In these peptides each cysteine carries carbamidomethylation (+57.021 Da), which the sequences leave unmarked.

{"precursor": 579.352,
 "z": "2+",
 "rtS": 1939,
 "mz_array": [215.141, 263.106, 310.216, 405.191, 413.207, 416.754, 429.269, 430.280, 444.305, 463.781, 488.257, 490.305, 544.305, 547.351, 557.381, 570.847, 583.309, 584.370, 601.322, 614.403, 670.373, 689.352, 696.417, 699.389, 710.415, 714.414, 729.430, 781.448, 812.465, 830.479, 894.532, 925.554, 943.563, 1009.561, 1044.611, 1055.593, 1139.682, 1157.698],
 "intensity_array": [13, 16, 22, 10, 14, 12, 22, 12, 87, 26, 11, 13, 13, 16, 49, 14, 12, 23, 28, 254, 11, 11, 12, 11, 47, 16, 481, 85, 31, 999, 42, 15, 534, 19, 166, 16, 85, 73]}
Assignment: LTITDGLGVIR
ID confidence: confident, 99%
Other candidates: none
PTMs: none
Intensity explained: 82%
Cleavages seen: 7 of 10
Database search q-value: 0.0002
What each peak is: 215.141 b2, 310.216 b3-H2O, 429.269 b4, 544.305 b5, 557.381 y5, 583.309 b6-H2O, 601.322 b6, 614.403 y6, 714.414 b7, 729.430 y7, 812.465 y8-H2O, 830.479 y8, 925.554 y9-H2O, 943.563 y9, 1044.611 y10, 1157.698 precursor
Likely co-fragmented peptide: FDLAYTSVLK, 2+, precursor 578.82. Ions: 263.106 b2, 547.351 y5, 710.415 y6, 781.448 y7, 894.532 y8, 1009.561 y9

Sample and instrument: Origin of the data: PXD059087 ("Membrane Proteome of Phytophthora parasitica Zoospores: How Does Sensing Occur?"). The sample analysed here came from Phytophthora nicotianae. Conditions of this sample: material: zoospore flagella membrane fraction; time: zoospore stage; medium: V8 liquid medium, then 2% water agar for 7 days, zoospores released in water; extract: membrane-enriched (Mem-PER), SDS-PAGE gel band in-gel tryptic digest. Protease used: trypsin. Which instrument? timsTOF Pro.